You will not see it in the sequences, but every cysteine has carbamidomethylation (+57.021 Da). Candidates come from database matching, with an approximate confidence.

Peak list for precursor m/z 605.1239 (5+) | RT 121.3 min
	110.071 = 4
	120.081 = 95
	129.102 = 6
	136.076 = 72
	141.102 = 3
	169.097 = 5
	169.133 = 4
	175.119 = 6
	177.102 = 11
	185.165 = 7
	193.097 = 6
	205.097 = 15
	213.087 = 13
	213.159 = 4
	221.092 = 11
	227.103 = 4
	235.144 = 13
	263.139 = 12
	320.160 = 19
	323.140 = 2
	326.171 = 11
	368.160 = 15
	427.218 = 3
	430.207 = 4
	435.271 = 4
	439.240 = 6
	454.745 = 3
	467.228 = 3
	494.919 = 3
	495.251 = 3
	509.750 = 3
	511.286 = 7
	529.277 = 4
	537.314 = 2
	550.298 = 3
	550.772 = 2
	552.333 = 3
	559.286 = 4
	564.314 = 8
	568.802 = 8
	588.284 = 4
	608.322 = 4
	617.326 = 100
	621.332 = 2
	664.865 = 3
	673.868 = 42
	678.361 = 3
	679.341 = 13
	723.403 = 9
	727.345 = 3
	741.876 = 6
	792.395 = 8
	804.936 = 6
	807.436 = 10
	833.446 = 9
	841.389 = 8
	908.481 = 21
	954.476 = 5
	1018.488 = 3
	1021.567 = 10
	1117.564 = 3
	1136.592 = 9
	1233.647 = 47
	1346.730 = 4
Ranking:
  HIADLAGNPEVILPVPAFNVINGGSHAGNK, 90%
PTMs: none; Elemental formula: C135H213N39O40; Error: -0.0 ppm; Explained intensity: 25%; Backbone bonds with an ion: 10 of 29; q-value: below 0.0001; Order not fixed by the main ion series: H1-L5, P9-E10, I12-V15, P16-V20, G23-K30
Ions assigned: 110.071 = imm H, 120.081 = imm F, 129.102 = y1-H2O+, 326.171 = PEV internal, 430.207 = PAFN internal, 494.919 = y15+++, 495.251 = y15+++ isotope, 509.750 = b10++, 529.277 = PAFNV internal, 550.298 = b5+, 550.772 = b11-NH3++, 559.286 = b11++, 621.332 = b6+, 678.361 = b7+, 727.345 = y8+, 741.876 = y15++, 792.395 = b8+, 841.389 = y9+, 954.476 = y10+, 1018.488 = b10+, 1117.564 = b11+

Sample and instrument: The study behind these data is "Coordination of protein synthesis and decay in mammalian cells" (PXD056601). Sample species: Mus musculus. The peptides come from proteins digested with trypsin. The fragmentation method was HCD, and the measurements were made on Orbitrap Exploris 480.